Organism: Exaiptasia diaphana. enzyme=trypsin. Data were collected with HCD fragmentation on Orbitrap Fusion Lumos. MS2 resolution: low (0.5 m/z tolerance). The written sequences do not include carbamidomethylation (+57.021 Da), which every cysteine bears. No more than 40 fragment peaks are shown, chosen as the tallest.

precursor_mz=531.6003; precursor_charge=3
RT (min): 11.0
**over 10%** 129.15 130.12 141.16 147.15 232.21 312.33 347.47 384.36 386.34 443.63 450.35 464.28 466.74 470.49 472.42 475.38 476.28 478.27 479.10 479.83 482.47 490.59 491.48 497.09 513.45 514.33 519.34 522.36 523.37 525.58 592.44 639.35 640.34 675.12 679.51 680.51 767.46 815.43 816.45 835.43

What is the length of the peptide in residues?
16 residues long.

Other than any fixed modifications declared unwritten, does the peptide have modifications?
None.

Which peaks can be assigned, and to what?
y1-H2O 129.15
y6 679.51
b9 815.43
y6 isotope 680.51
y8 835.43
b9 isotope 816.45
b5 513.45
y4 464.28
y5 592.44
y1 147.15
y10++ 490.59

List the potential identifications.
{"TSRPATSGGVSQSTEK": "99%"}

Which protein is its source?
Uncharacterized protein (A0A913WWE5), residues 2765 to 2780.